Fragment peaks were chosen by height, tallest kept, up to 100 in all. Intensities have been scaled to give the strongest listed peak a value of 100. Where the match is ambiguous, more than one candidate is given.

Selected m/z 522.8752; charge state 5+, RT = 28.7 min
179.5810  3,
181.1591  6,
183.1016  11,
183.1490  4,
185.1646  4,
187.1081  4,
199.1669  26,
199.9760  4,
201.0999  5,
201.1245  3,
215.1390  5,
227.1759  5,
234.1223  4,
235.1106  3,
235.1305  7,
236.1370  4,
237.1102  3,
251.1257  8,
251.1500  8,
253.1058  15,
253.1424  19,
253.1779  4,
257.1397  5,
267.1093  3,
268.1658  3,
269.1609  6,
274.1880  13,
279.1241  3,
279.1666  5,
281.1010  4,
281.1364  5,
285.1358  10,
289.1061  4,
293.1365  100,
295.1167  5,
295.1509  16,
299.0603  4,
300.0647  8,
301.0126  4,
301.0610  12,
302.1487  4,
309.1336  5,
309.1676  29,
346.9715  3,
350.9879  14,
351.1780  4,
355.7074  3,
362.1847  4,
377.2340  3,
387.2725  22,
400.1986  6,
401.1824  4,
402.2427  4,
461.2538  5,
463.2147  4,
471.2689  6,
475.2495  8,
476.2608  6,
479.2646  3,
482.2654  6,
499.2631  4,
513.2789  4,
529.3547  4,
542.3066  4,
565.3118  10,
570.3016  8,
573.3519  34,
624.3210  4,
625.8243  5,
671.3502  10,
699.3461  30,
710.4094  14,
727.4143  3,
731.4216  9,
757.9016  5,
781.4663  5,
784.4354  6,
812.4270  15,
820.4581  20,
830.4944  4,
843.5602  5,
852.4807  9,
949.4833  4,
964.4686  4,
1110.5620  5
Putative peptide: GREGVAELHFPGLHEEAAHWLVR
Confidence in the match: high, 99%
Monoisotopic mass: 2609.3251 Da | Error: +5.5 ppm | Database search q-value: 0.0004 | Protein match: Putative cyclase (NITMOv2_2228, A0A0K2GCQ4) | Taxon: Nitrospira moscoviensis | Measured neutral mass: 2609.340 Da | Order not fixed by the main ion series: G1-G4, P11-G12, V22-R23
Peaks accounted for:
274.19: y2
387.27: y3
573.35: y4
710.41: y5
355.71: y5++
852.48: y7
1110.56: y9
624.32: y10++
757.90: y13++
400.20: b4
499.26: b5
570.30: b6
699.35: b7
812.43: b8
949.48: b9
475.25: b9++
625.82: b12++
482.27: y8-H2O++
471.27: a5
542.31: a6
671.35: a7
784.44: a8
268.17: PGL internal
302.15: FPG internal

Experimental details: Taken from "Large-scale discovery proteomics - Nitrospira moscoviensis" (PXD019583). The sample is from Nitrospira moscoviensis. The protease here was trypsin. Acquisition instrument: Q Exactive.